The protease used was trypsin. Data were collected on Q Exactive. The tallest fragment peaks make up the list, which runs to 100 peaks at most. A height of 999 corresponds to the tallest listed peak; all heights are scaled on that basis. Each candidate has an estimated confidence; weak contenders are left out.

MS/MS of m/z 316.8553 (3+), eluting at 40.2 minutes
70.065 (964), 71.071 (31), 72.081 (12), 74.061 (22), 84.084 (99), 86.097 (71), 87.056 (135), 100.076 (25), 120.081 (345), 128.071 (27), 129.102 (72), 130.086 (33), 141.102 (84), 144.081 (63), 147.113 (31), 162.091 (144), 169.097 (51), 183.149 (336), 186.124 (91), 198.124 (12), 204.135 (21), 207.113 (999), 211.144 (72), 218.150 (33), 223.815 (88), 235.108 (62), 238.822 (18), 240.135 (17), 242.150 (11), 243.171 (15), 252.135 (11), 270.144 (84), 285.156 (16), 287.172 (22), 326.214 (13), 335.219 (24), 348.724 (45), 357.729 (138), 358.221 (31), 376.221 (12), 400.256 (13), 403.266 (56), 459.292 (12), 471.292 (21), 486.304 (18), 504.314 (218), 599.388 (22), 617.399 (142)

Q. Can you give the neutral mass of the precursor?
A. The m/z less the proton mass (1.00728), all multiplied by 3, is 947.544 Da.

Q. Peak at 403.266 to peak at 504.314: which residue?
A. Delta = 101.048; match: threonine (T) (residue mass 101.048).

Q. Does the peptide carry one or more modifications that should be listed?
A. Yes. Reportable: carbamidomethylation on K6.

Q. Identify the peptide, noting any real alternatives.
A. SFPLTK[Carbamidomethyl]AK
Reliability: fairly high

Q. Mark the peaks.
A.
mz,ion
70.065,immonium P
74.061,y1++
86.097,immonium L/I
120.081,immonium F
129.102,y1-H2O
130.086,y1-NH3
147.113,y1
183.149,int PL-CO
207.113,a2
211.144,int PL
218.150,y2
235.108,b2
238.822,y6+++
287.172,int TK[Carbamidomethyl]
348.724,y6-H2O++
357.729,y6++
400.256,int LTK[Carbamidomethyl]
403.266,y3
471.292,int LTK[Carbamidomethyl]A
486.304,y4-H2O
504.314,y4
599.388,y5-H2O
617.399,y5